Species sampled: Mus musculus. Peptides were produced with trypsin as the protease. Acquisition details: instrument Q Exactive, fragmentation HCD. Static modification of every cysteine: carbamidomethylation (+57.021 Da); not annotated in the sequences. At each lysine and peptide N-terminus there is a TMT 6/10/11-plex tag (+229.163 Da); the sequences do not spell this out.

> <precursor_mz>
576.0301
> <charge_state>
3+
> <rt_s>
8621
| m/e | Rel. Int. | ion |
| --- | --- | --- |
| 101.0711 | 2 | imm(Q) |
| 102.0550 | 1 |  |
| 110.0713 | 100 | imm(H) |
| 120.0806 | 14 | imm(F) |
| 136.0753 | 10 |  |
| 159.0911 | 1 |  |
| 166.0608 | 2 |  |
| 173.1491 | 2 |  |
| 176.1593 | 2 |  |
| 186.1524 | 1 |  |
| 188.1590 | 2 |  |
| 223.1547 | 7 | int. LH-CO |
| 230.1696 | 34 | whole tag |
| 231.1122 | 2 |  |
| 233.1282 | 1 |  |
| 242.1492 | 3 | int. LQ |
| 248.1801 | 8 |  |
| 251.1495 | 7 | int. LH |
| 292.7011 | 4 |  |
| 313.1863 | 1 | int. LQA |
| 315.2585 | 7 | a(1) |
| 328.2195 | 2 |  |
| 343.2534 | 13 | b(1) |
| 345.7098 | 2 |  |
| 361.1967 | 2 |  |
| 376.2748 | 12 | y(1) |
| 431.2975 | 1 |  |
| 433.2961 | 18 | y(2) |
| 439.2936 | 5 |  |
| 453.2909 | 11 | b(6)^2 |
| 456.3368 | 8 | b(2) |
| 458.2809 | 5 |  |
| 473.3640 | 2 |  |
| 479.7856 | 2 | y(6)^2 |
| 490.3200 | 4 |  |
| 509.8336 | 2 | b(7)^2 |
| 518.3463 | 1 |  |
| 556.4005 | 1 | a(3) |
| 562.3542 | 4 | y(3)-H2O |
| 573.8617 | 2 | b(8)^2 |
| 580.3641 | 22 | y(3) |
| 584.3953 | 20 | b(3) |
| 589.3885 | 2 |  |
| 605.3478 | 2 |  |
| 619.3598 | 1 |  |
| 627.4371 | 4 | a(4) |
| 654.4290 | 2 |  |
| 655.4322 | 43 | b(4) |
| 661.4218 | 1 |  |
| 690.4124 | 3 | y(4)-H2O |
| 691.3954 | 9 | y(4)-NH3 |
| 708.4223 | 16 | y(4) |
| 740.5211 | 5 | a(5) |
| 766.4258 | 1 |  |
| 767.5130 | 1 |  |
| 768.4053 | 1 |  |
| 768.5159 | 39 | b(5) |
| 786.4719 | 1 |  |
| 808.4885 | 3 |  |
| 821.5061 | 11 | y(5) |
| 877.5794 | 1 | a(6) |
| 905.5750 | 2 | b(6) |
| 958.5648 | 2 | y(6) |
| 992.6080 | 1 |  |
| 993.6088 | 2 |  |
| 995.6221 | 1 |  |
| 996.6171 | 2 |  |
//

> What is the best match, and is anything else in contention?
ILQALHLQFGK, 0.99